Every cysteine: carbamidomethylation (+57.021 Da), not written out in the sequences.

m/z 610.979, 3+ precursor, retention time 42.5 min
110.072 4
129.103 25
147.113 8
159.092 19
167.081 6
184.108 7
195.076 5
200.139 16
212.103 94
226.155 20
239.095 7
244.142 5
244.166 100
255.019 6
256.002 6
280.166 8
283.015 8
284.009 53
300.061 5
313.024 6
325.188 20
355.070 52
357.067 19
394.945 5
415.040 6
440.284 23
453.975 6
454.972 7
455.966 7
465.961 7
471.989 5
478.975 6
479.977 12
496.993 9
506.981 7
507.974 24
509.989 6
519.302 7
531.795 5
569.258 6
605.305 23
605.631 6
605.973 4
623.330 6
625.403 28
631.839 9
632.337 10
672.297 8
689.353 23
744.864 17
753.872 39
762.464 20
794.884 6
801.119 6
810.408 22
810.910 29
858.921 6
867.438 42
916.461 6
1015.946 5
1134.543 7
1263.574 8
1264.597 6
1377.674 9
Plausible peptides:
* PNIEDAENWHGKPVPK | firm
Chemical formula: C82H123N23O25
Matched intensity: 61%
Protein match: Transketolase-like protein 2 (TKTL2, Q9H0I9)
Neutral mass: 1829.915 Da
Order not shown by the fragments: A6-E7, N8-W9, G11-K12, P13-V14
Interpreted peaks:
- Imm-H, 110.072
- y1-H2O+, 129.103
- y1+, 147.113
- Imm-W, 159.092
- a2+, 184.108
- b2-NH3+, 195.076
- b2+, 212.103
- y2-H2O+, 226.155
- y2+, 244.166
- b3+, 325.188
- y4+, 440.284
- y9++, 531.795
- b5+, 569.258
- precursor-NH3+++, 605.305
- y11-NH3++, 623.330
- y6+, 625.403
- y11++, 631.839
- y11++ M+1, 632.337
- y12++, 689.353
- y13-H2O++, 744.864
- y13++, 753.872
- y7+, 762.464
- y14++, 810.408
- y14++ M+1, 810.910
- y15-NH3++, 858.921
- y15++, 867.438

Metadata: The biological material was derived from Homo sapiens. Fragmentation was carried out by HCD.